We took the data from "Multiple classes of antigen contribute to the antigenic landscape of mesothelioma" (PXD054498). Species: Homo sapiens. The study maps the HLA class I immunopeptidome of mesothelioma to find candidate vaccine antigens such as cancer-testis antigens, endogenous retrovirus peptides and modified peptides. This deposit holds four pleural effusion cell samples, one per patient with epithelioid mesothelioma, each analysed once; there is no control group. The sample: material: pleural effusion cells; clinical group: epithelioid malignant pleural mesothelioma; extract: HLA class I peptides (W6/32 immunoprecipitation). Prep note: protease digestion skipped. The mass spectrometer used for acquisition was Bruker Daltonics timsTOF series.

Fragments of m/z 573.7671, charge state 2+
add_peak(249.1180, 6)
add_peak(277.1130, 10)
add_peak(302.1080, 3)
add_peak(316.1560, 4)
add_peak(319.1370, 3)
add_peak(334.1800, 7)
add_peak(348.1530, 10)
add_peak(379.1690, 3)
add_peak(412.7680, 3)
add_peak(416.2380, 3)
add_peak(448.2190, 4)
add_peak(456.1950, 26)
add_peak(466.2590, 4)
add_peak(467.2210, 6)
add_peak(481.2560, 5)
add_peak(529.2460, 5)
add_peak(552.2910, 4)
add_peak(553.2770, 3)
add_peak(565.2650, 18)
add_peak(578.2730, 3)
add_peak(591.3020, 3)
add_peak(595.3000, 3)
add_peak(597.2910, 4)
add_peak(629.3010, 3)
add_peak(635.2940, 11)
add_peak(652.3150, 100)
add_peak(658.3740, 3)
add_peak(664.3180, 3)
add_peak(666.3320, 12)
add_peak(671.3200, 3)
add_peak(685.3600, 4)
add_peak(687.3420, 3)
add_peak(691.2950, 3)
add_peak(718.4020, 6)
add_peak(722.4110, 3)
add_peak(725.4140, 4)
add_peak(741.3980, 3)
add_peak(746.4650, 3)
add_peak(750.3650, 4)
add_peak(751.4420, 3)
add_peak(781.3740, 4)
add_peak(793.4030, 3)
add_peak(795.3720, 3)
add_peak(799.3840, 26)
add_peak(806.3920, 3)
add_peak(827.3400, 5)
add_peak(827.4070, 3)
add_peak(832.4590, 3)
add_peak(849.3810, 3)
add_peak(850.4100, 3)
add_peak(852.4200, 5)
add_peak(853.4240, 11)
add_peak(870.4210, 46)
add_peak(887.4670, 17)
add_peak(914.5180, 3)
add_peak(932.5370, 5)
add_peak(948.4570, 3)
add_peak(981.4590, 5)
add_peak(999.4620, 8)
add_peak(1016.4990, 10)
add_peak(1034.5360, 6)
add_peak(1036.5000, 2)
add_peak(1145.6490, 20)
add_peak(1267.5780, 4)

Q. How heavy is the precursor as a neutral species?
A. It is 1145.520 Da, since (m/z − 1.00728) × 2 gives that value.

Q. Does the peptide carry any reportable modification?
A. No modifications to list.

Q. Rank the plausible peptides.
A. FEAFPVHNW
Certainty: very strong, 99%

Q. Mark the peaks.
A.
| m/z | ion |
|---|---|
| 319.1370 | y2 |
| 456.1950 | y3 |
| 652.3150 | y5 |
| 799.3840 | y6 |
| 870.4210 | y7 |
| 999.4620 | y8 |
| 277.1130 | b2 |
| 348.1530 | b3 |
| 302.1080 | y2-17 |
| 635.2940 | y5-17 |
| 981.4590 | y8-18 |
| 249.1180 | a2 |
| 334.1800 | PVH internal |
| 481.2560 | FPVH internal |

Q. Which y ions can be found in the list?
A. y2, y3, y5, y6, y7 and y8.

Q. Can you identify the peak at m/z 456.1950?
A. Peak m/z 456.1950 -> y3: the last 3 residues (HNW), charge 1+.

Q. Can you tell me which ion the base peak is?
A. At m/z 652.3150: y5, corresponding to the last 5 residues (PVHNW), charge 1+.